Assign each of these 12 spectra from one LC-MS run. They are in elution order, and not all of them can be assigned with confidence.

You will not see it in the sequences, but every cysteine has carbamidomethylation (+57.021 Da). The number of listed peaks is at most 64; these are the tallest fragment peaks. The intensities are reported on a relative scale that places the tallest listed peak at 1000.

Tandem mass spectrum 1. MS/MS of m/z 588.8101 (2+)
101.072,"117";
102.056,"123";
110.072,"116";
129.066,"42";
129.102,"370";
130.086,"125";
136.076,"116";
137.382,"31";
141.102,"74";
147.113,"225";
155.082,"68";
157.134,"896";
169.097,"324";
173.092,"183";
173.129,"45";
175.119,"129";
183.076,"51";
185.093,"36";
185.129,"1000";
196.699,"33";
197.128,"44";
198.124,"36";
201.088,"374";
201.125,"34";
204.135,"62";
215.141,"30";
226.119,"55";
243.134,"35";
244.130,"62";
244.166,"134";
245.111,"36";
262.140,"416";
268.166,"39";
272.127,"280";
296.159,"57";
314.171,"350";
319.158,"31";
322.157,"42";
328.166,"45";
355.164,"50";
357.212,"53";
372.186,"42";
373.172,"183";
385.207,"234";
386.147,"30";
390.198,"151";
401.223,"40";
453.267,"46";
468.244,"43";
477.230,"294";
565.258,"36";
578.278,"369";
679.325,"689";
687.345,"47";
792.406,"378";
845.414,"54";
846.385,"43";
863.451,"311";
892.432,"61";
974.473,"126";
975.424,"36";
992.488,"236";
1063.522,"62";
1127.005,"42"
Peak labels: 185.129 b2+, 157.134 a2+, 679.325 y6+, 262.140 y2+, 792.406 y7+, 201.088 int(AE), 129.102 y1-H2O+, 578.278 y5+, 314.171 b3+, 863.451 y8+, 477.230 y4+, 272.127 int(AEA), 992.488 y9+, 385.207 b4+, 147.113 y1+, 173.092 int(AE-CO), 373.172 y3-NH3+, 390.198 y3+, 974.473 y9-H2O+, 130.086 y1-NH3+, 102.056 Imm-E, 101.072 Imm-Q, 1063.522 y10+, 244.130 y2-H2O+, 296.159 b3-H2O+, 357.212 a4+, 183.076 int(AE-H2O), 197.128 int(LT-H2O), 372.186 y3-H2O+, 245.111 y2-NH3+, 215.141 int(LT)
Rank 1: LAEALTTSQN(+0.98)K - 0.99
Theoretical neutral mass: 1175.6034 Da

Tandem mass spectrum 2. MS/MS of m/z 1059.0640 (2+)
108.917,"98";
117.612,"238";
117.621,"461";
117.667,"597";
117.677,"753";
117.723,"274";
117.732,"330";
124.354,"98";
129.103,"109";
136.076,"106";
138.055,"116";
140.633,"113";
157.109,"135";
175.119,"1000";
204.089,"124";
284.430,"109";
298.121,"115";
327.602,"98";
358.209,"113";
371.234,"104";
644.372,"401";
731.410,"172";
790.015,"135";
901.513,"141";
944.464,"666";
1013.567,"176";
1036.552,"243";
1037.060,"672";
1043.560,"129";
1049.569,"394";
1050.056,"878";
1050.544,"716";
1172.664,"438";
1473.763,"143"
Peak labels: 175.119 y1+, 1050.056 precursor-NH3++, 944.464 b9+, 1172.664 y12+, 644.372 y6+, 1049.569 precursor-H2O++, 731.410 y7+, 901.513 y9+, 157.109 y1-H2O+, 358.209 y3-NH3+
Rank 1: AGALCLSRDTGLGLSPTASLR via the M+1 peak - 0.90
Theoretical neutral mass: 2115.1106 Da

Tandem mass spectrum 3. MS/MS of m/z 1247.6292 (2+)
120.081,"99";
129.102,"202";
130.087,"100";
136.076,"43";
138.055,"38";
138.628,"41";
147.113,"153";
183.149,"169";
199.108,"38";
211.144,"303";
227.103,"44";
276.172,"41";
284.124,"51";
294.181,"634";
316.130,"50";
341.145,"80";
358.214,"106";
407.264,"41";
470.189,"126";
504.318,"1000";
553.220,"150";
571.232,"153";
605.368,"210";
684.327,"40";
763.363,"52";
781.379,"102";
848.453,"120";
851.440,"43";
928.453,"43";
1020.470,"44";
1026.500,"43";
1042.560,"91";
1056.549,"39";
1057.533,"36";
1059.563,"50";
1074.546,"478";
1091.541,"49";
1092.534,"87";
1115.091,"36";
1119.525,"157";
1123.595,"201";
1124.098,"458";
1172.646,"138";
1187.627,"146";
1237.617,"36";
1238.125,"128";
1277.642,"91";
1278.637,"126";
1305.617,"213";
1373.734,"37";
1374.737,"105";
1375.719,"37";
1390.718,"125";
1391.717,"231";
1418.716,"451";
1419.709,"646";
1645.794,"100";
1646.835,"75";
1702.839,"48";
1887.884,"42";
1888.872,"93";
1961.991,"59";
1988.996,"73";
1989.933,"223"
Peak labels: 504.318 y4+, 1419.709 b12+ isotope, 294.181 y2+, 1074.546 y10+, 1124.098 y20++ isotope, 1418.716 b12+, 211.144 int(LP), 1391.717 a12+ isotope, 1305.617 b11+, 605.368 y5+, 129.102 y1-H2O+, 1123.595 y20++, 183.149 int(LP-CO), 1119.525 b9+, 571.232 int(PEGGET), 147.113 y1+, 1187.627 y11+, 1238.125 precursor-NH3++, 470.189 int(PEGGE), 1390.718 a12+, 848.453 y8+, 358.214 int(PLF), 1374.737 y13+ isotope, 130.087 y1-NH3+, 120.081 Imm-F, 1888.872 b17+ isotope, 341.145 int(PEGG), 284.124 int(PEG), 1091.541 b20-NH3++, 1020.470 b8+, 227.103 int(PE), 136.076 Imm-Y, 851.440 y16++, 1887.884 b17+, 276.172 y2-H2O+, 407.264 y3+, 1056.549 y10-H2O+, 199.108 int(TP), 1373.734 y13+, 1057.533 y10-NH3+, 1115.091 y20-NH3++, 1237.617 precursor-H2O++
Rank 1: MDYPRQTQVSVLPEGGETPLFK via the M+2 peak - 0.99
Theoretical neutral mass: 2491.2417 Da

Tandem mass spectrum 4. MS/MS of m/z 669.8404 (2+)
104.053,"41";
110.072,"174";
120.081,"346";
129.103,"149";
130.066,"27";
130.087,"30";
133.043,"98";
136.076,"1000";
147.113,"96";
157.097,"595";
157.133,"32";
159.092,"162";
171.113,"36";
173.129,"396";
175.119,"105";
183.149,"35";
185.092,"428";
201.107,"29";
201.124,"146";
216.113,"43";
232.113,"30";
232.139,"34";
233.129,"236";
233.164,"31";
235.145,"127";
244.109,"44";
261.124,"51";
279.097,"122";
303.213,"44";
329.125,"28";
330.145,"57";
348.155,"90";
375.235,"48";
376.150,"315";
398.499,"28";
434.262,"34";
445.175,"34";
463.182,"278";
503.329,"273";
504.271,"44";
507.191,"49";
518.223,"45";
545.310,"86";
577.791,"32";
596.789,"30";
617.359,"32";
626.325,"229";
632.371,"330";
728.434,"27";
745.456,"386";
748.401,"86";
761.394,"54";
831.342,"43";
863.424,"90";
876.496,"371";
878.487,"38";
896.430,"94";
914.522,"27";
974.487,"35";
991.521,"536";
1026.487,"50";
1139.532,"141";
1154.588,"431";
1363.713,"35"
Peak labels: 136.076 Imm-Y, 157.097 a2+, 991.521 y8+, 1154.588 y9+, 185.092 b2+, 173.129 int(SI-CO), 745.456 y6+, 876.496 y7+, 632.371 y5+, 376.150 int(PYD), 463.182 b4+, 503.329 y4+, 233.129 int(PY-CO), 626.325 y10++, 129.103 y1-H2O+, 201.124 int(SI), 279.097 int(YD), 147.113 y1+, 348.155 b3+, 330.145 b3-H2O+, 261.124 int(PY), 507.191 int(PYDM), 303.213 y2+, 104.053 Imm-M, 445.175 b4-H2O+, 577.791 y9++, 130.087 y1-NH3+, 596.789 b10++, 728.434 y6-NH3+
Rank 1: SPYDMLESIRK - 0.99
Theoretical neutral mass: 1337.6649 Da

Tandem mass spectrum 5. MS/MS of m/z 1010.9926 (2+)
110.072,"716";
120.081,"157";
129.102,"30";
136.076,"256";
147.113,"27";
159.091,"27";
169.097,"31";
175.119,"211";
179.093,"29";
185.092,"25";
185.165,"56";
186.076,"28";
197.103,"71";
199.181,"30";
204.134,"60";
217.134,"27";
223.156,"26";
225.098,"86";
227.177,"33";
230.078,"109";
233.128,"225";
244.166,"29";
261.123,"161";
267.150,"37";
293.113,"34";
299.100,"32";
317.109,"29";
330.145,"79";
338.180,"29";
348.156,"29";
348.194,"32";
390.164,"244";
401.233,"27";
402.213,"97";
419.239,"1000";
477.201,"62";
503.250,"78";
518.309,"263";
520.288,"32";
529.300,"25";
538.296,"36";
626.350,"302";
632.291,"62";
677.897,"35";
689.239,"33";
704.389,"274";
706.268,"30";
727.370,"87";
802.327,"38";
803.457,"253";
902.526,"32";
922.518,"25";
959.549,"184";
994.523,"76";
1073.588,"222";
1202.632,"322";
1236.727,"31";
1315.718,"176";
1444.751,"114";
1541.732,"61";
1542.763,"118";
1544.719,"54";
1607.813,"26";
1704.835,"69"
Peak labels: 419.239 y3+, 1202.632 y10+, 704.389 y5+, 518.309 y4+, 136.076 Imm-Y, 803.457 y6+, 390.164 int(PYE), 233.128 int(PY-CO), 1073.588 y9+, 175.119 y1+, 959.549 y8+, 1315.718 y11+, 261.123 int(PY), 120.081 Imm-F, 1444.751 y12+, 230.078 b2+, 402.213 y3-NH3+, 330.145 int(SPY-H2O), 503.250 int(PYEI), 477.201 int(SPYE), 632.291 int(PYEIE), 802.327 b7-NH3+, 293.113 int(YE), 689.239 b6-NH3+, 902.526 y7+, 299.100 b3-H2O+, 706.268 b6+, 317.109 b3+, 348.156 int(SPY), 401.233 y3-H2O+, 159.091 Imm-W, 1607.813 y13+, 185.092 int(SP)
Rank 1: NN(+0.98)SPYEIENGVVWVPFR - 0.85; else N(+0.98)NSPYEIENGVVWVPFR - 0.15
Theoretical neutral mass: 2019.9690 Da

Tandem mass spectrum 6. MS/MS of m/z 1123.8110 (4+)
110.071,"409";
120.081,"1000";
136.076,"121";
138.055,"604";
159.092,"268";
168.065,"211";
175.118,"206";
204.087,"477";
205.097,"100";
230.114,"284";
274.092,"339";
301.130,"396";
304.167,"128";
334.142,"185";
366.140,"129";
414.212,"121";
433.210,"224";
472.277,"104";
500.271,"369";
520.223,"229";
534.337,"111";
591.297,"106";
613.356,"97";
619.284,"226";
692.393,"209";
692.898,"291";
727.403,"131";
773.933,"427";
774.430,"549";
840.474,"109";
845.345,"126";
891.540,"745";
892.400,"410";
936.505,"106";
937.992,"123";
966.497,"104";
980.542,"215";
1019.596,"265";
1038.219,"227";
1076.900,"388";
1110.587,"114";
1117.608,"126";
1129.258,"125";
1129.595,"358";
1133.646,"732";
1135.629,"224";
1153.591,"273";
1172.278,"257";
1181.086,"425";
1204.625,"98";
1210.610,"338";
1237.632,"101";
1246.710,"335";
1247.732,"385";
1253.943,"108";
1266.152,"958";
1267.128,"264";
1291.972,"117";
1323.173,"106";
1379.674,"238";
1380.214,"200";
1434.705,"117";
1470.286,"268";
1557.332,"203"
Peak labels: 120.081 Imm-F, 891.540 y7+, 1133.646 y9+, 774.430 y12++ isotope, 773.933 y12++, 110.071 Imm-H, 1129.595 y30+++ isotope, 1246.710 y10+, 692.898 y11++ isotope, 230.114 int(AGT), 1470.286 y25++, 159.092 Imm-W, 1019.596 y8+, 619.284 b5+, 433.210 b4+, 980.542 y25+++, 692.393 y11++, 175.118 y1+, 1557.332 y27++, 304.167 b3+, 845.345 b7-NH3+, 1129.258 y30+++, 136.076 Imm-Y, 414.212 int(YHL), 534.337 y4+, 936.505 y15++
Rank 1: VGFEWNEDGAGTNSSPGVQ(+0.98)PARLTFPLDYHLNQPFIFVLR via the M+2 peak - 0.70; else VGFEWNEDGAGTN(+0.98)SSPGVQPARLTFPLDYHLNQPFIFVLR via the M+2 peak - 0.10; else VGFEWN(+0.98)EDGAGTNSSPGVQPARLTFPLDYHLNQPFIFVLR via the M+2 peak - 0.05; else none of these - 0.15

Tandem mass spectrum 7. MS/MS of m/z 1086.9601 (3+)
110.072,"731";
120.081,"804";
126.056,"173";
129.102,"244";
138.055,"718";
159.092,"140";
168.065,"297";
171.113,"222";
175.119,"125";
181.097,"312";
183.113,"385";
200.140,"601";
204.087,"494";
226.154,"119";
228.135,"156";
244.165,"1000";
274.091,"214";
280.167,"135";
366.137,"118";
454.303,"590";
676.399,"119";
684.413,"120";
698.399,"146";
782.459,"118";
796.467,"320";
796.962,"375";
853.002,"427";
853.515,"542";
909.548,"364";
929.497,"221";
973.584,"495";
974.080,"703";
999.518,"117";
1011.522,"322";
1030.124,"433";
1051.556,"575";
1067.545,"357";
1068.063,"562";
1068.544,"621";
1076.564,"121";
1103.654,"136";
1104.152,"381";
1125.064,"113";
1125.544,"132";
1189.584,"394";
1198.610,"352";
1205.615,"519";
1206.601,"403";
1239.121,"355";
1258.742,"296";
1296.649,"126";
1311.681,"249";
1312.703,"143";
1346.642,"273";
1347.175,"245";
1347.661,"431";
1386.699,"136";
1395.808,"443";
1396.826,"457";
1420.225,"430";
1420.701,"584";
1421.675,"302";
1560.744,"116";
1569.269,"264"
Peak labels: 244.165 y2+, 120.081 Imm-F, 110.072 Imm-H, 974.080 b17++ isotope, 454.303 y4+, 1051.556 y10+, 973.584 b17++, 1030.124 b18++, 853.002 b15++, 1104.152 b19++ isotope, 796.962 b14++ isotope, 909.548 b16++, 1198.610 y11+, 796.467 b14++, 129.102 y1-H2O+, 159.092 Imm-W, 1103.654 b19++, 226.154 y2-H2O+
Rank 1: LRLLYTLAVNSHPILLQIFPGAEGWPLPK via the M+2 peak - 0.90
Theoretical neutral mass: 3255.8536 Da

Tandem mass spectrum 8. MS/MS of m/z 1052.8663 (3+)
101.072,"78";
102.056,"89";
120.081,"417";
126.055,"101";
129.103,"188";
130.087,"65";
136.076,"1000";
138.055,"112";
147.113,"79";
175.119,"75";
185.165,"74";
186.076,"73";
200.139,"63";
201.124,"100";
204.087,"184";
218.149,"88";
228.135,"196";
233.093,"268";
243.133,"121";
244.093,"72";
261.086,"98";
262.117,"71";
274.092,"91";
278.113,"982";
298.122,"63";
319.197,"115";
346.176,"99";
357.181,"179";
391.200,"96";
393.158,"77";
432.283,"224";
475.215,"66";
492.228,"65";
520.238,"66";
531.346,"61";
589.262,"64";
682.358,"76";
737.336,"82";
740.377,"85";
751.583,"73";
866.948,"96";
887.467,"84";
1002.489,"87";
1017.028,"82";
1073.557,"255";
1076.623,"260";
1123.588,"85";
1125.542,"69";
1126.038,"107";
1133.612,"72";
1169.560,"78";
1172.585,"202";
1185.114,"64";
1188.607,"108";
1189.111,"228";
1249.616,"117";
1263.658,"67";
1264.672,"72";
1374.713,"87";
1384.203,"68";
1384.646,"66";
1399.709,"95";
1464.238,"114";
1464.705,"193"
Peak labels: 136.076 Imm-Y, 278.113 b2+, 120.081 Imm-F, 1076.623 y10+, 1189.111 y22++ isotope, 432.283 y4+, 228.135 int(NL), 129.103 y1-H2O+, 243.133 int(LE), 319.197 y3+, 1188.607 y22++, 201.124 y2-NH3+, 261.086 b2-NH3+, 391.200 b3+, 866.948 y16++, 102.056 Imm-E, 218.149 y2+, 147.113 y1+, 244.093 int(EN), 262.117 int(NF), 520.238 b4+, 130.087 y1-NH3+, 200.139 y2-H2O+, 531.346 y5+
Rank 1: YNLENFM(+15.99)VINAVAFDHADPSIFTVLTAK - 0.20; else YNLENFMVINAVAFDH(+15.99)ADPSIFTVLTAK - 0.10; else none of these - 0.70

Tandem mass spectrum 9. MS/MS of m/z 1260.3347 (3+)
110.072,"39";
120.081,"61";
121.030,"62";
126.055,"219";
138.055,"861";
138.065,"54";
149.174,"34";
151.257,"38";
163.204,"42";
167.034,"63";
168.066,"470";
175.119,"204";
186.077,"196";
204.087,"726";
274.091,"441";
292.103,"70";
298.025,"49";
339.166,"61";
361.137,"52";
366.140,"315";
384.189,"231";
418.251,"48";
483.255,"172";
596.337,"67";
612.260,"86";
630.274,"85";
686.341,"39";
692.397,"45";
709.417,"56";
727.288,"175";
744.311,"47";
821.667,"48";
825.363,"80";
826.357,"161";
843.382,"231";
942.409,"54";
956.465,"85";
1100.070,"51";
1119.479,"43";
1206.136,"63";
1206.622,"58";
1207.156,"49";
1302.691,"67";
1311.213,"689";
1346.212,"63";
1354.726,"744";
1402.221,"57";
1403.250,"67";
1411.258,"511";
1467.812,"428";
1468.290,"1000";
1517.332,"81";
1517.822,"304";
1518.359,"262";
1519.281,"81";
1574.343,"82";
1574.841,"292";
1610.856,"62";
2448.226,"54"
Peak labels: 1354.726 y26++, 1311.213 y25++, 1411.258 y27++, 1467.812 y28++, 1517.822 y29++ isotope, 1574.841 y30++ isotope, 384.189 int(PTAN), 843.382 b9+, 175.119 y1+, 727.288 b8-NH3+, 483.255 int(PTANV), 826.357 b9-NH3+, 612.260 b7-H2O+, 630.274 b7+, 956.465 b10+, 1574.343 y30++, 1517.332 y29++, 825.363 b9-H2O+, 1302.691 y25-NH3++, 596.337 int(PTANVL), 1346.212 y26-NH3++, 1206.136 y23++, 1610.856 b33-H2O++, 361.137 b4+, 744.311 b8+, 110.072 Imm-H
Rank 1: SGESPTANVLLSPLSVATALSALSLGAEQRTESNIHR via the M+2 peak - 0.90
Theoretical neutral mass: 3775.9704 Da

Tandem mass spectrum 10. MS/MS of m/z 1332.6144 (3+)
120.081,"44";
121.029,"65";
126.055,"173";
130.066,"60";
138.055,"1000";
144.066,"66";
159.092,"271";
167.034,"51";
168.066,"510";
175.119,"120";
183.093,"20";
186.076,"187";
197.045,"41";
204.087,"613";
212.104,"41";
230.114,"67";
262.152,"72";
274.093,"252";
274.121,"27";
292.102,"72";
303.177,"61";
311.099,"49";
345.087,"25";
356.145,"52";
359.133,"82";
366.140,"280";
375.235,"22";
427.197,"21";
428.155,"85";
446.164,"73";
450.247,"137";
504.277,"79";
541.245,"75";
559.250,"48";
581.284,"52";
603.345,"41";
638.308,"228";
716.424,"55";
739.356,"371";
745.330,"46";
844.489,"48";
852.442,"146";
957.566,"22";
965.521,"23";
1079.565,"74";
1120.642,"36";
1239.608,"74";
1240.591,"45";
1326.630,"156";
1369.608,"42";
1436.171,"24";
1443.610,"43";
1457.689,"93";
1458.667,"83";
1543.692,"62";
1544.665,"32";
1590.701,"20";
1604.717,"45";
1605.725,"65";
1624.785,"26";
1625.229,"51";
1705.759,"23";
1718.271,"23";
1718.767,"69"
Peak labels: 739.356 y6+, 159.092 Imm-W, 638.308 y5+, 1326.630 y11+, 852.442 y7+, 450.247 y3+, 175.119 y1+, 1457.689 y12+, 428.155 b4-H2O+, 359.133 b3+, 541.245 b5-H2O+, 1239.608 y10+, 1079.565 y9+, 446.164 b4+, 1718.767 y27++ isotope, 1605.725 y13+ isotope, 1543.692 y25++, 303.177 y2+, 356.145 int(PEE), 581.284 y4+, 1625.229 y26++, 559.250 b5+, 745.330 b6+, 1604.717 y13+, 120.081 Imm-F, 1443.610 b11+, 1369.608 b22-NH3++, 965.521 y8+, 1718.271 y27++, 1705.759 y14+, 1590.701 b12+
Rank 1: DGWSLWYSEYRFPEELTQ(+0.98)TFMSCNLITGMFQR via the M+2 peak - 0.65; else DGWSLWYSEYRFPEELTQTFMSCNLITGMFQR via the M+3 peak - 0.25

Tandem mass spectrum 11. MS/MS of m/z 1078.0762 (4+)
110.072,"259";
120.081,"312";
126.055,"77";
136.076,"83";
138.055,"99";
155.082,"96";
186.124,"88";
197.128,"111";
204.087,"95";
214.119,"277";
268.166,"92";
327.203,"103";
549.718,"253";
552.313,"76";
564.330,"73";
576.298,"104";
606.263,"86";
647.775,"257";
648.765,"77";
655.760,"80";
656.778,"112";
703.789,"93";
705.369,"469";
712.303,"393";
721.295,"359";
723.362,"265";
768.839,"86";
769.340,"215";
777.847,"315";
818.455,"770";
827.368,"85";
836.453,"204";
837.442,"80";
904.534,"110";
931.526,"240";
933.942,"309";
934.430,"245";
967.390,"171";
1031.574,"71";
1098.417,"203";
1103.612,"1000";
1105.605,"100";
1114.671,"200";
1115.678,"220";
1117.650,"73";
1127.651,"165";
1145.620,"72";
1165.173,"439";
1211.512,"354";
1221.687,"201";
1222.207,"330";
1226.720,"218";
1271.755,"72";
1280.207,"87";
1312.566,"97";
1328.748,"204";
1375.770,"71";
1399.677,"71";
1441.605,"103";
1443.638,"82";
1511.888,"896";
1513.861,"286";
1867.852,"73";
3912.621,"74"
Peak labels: 1103.612 y10+, 1511.888 y14+, 818.455 y7-H2O+, 705.369 y6-H2O+, 1165.173 y22++, 712.303 b11-H2O++, 721.295 b11++, 1211.512 b9+, 777.847 b12++, 120.081 Imm-F, 723.362 y6+, 110.072 Imm-H, 647.775 b10-H2O++, 549.718 b8++, 934.430 b15++, 931.526 y8-H2O+, 769.340 b12-NH3++, 836.453 y7+, 1328.748 y25++, 1098.417 b8+, 1221.687 y23++, 967.390 b7+, 656.778 b10++, 197.128 int(PV), 576.298 y5+, 1441.605 b11+, 1312.566 b10+, 155.082 int(PG), 268.166 int(LPG), 606.263 b9++, 768.839 b12-H2O++, 827.368 b13++, 552.313 y10++, 1867.852 b15+, 1399.677 b24++
Rank 1: TRQCCFNMLTELVN(+0.98)VLPGALTQHIPVLVPGIIFSLNDK - 0.75; else TRQCCFNMLTELVNVLPGALTQHIPVLVPGIIFSLNDK via the M+1 peak - 0.10; else none of these - 0.15

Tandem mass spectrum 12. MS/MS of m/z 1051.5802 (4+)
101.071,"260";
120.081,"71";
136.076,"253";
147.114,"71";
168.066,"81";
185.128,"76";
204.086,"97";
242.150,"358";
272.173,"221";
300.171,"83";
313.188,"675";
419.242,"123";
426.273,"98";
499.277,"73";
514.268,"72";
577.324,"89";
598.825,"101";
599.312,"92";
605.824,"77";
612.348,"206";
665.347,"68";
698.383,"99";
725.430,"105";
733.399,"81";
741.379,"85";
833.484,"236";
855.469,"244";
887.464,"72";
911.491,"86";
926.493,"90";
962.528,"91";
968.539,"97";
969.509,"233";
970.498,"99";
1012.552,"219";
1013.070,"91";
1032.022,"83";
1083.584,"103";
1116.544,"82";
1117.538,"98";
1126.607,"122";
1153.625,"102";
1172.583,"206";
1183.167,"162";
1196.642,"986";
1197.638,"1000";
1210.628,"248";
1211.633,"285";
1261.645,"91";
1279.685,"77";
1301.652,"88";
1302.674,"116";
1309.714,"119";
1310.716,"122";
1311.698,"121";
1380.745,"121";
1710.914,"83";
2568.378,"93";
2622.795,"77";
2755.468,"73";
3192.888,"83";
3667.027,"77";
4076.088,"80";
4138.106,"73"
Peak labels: 101.071 Imm-Q, 1172.583 y23-NH3++, 612.348 b10++, 1183.167 b20++, 1126.607 b19++, 968.539 b16-H2O++, 599.312 b5+, 499.277 b8++, 120.081 Imm-F, 147.114 y1+
Rank 1: DIELQIRELILRFISNPNSIILAVTAANTDM(+15.99)ATSEALK via the M+3 peak - 0.30; else none of these - 0.70

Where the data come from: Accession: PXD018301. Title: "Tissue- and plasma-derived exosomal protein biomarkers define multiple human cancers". The study covers Homo sapiens and Mus musculus. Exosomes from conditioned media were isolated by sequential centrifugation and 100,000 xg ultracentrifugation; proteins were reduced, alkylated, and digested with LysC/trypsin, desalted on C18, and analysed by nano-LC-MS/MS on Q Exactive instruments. Enzyme used for proteolysis: trypsin. Method used for fragmentation: HCD.